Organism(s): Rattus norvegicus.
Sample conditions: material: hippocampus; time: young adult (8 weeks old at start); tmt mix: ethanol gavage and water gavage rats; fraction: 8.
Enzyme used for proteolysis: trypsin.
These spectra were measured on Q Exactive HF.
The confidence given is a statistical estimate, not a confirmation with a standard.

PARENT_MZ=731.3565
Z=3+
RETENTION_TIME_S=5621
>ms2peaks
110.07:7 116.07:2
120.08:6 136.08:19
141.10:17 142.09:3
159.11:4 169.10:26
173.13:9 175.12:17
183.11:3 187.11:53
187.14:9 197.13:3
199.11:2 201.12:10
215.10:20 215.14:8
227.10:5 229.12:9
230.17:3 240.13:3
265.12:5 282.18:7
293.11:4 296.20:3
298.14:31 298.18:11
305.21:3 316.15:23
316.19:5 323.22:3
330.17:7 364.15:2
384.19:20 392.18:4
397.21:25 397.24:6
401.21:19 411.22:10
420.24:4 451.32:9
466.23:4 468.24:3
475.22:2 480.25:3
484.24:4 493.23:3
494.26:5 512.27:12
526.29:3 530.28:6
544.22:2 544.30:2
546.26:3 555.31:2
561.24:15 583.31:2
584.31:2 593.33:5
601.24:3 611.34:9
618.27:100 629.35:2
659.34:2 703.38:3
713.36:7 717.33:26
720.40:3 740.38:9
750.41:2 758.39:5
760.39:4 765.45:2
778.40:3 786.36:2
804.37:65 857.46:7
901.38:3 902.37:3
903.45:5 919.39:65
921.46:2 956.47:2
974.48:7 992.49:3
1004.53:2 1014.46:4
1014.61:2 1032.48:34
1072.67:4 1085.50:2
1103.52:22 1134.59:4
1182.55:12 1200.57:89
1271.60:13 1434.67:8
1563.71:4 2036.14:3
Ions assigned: [(175.12, "y1 +R"), (401.21, "y3 +PE"), (561.24, "y4 +C(+57.02)"), (618.27, "y5 +G"), (717.33, "y6 +V"), (804.37, "y7 +S"), (919.39, "y8 +D"), (1032.48, "y9 +L"), (1103.52, "y10 +A"), (1200.57, "y11 +P"), (1271.60, "y12 +A"), (1434.67, "y13 +Y"), (1563.71, "y14 +E"), (215.10, "b2 +DV"), (316.15, "b3 +T"), (530.28, "b5 +LT"), (629.35, "b6 +V"), (758.39, "b7 +E"), (921.46, "b8 +Y"), (992.49, "b9 +A"), (384.19, "y3-NH3"), (544.22, "y4-NH3"), (601.24, "y5-NH3"), (786.36, "y7-H2O"), (901.38, "y8-H2O"), (902.37, "y8-NH3"), (1014.46, "y9-H2O"), (1085.50, "y10-H2O"), (1182.55, "y11-H2O"), (298.14, "b3-H2O"), (411.22, "b4-H2O"), (512.27, "b5-H2O"), (611.34, "b6-H2O"), (740.38, "b7-H2O"), (903.45, "b8-H2O"), (974.48, "b9-H2O"), (187.11, "a2"), (141.10, "internal AP-CO"), (169.10, "internal AP"), (173.13, "internal VT-CO"), (183.11, "internal VT-H2O"), (187.14, "internal TL-CO"), (197.13, "internal TL-H2O"), (199.11, "internal PE-CO"), (201.12, "internal VT"), (215.14, "internal TL"), (227.10, "internal PE"), (229.12, "internal VE"), (240.13, "internal APA"), (265.12, "internal EY-CO"), (282.18, "internal PAL"), (293.11, "internal EY"), (298.18, "internal TLT-H2O"), (316.19, "internal TLT"), (330.17, "internal TVE"), (364.15, "internal EYA"), (392.18, "internal VEY"), (397.21, "internal PALD"), (484.24, "internal PALDS"), (493.23, "internal TVEY"), (583.31, "internal PALDSV"), (136.08, "imm. Y")]
Proposed peptides:
  DVTLTVEYAPALDSVGC(+57.02)PER 99%
Modified residues: carbamidomethylation on C17 | Formula: C94H150N24O34S | Calculated mass: 2191.0467 Da | Precursor error: +0.4 ppm | Cleavages seen: 16 of 19 | Precursor neutral mass: 2191.048 Da | Order not shown by the fragments: D1-V2, L4-T5, P18-E19